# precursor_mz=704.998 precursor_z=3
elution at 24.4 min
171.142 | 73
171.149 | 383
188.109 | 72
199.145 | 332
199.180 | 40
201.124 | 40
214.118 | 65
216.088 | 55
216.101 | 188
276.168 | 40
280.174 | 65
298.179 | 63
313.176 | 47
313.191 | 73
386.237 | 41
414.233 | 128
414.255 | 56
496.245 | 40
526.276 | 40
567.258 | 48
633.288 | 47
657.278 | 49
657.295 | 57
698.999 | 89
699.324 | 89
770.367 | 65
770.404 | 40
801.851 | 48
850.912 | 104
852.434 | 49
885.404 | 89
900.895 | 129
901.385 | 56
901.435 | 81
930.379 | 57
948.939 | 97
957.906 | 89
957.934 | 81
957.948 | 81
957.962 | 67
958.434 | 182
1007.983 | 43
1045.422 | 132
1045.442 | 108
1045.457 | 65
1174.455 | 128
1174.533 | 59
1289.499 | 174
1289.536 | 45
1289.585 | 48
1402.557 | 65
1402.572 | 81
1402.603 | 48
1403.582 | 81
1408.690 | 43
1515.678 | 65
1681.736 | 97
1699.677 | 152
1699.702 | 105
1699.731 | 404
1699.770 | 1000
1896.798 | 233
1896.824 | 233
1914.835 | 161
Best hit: VVNTPSILDEC[Carbamidomethyl]DIDEHTR (high)
Chemical formula: C87H141N25O34S; Bond coverage: 12 of 17; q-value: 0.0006; Protein match: Eukaryotic translation initiation factor 2 subunit 1 (T265_03124, A0A074ZTR9); Location: 154-171; Protein's organism: Opisthorchis viverrini; Measured neutral mass: 2111.972 Da; Order not fixed by the main ion series: D9-E10, D14-H16, T17-R18
Ions assigned:
171.149,a2+
199.145,b2+
201.124,int SI
214.118,int VN
276.168,y2+
298.179,int PSI
313.191,b3+
386.237,a4+
414.233,b4+
657.295,y5+
698.999,p-H2O+++
699.324,p-NH3+++
770.367,y6+
801.851,y13++
885.404,y7+
900.895,y15++
948.939,y16-H2O++
957.934,y16++
958.434,y16++ 13C
1045.442,y8+
1289.499,y10+
1402.603,y11+
1515.678,y12+
1681.736,y14-H2O+
1699.770,y14+
1896.824,y16-H2O+
1914.835,y16+

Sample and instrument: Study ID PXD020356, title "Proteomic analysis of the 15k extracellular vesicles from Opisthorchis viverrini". The sample was obtained from Opisthorchis viverrini. The study characterises the proteome of the larger extracellular vesicles (microvesicles pelleting at 15,000 g) released by the liver fluke Opisthorchis viverrini. Vesicles were split into surface-exposed peptides, luminal cargo and membrane-associated proteins, and each fraction was analysed by LC-MS/MS. Sample details: material: extracellular vesicles pelleting at 15,000 g (microvesicles); extract: EV cargo (luminal) proteins. Protease used: trypsin. Spectrometer: TripleTOF 6600.